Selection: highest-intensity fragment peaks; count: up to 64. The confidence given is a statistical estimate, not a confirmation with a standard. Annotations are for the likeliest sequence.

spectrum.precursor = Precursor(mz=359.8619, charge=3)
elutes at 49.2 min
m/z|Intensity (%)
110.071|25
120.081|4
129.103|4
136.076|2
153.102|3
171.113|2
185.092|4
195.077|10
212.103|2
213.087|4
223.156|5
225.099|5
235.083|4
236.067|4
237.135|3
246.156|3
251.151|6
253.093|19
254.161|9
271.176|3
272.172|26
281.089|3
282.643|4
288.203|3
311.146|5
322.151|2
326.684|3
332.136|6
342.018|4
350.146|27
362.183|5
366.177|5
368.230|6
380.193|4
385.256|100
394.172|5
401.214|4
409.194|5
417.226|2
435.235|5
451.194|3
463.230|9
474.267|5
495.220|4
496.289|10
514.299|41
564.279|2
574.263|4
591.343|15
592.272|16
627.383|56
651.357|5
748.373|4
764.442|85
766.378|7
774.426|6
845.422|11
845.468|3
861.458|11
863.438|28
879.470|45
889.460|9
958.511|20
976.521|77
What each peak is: 288.20 (y2), 385.26 (y3), 514.30 (y4), 627.38 (y5), 764.44 (y6), 879.47 (y7), 976.52 (y8), 451.19 (b4), 564.28 (b5), 282.64 (b5^2), 271.18 (y2-17), 368.23 (y3-17), 496.29 (y4-18), 861.46 (y7-18), 958.51 (y8-18), 171.11 (a2), 185.09 (internal PD-28), 213.09 (internal PD), 223.16 (internal HL-28), 225.10 (internal DH-28), 251.15 (internal HL), 253.09 (internal DH), 254.16 (internal PR), 350.15 (internal PDH), 362.18 (internal HLE-18), 366.18 (internal DHL), 380.19 (internal HLE), 463.23 (internal PDHL), 495.22 (internal DHLE), 592.27 (internal PDHLE), 110.07 (imm(H))
Best hit: TPDHLEPRL, probability 99%
Mods: none | Calculated mass: 1076.5615 Da | Intensity explained: 75% | From protein: Collagen alpha-1(VI) chain (COL6A1, P12109) | Observed mass: 1076.564 Da

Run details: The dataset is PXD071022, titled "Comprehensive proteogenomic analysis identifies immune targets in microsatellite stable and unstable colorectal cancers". Sampled organism(s): Homo sapiens. The peptides were measured without protease digestion. What were the spectra measured on? Orbitrap Ascend.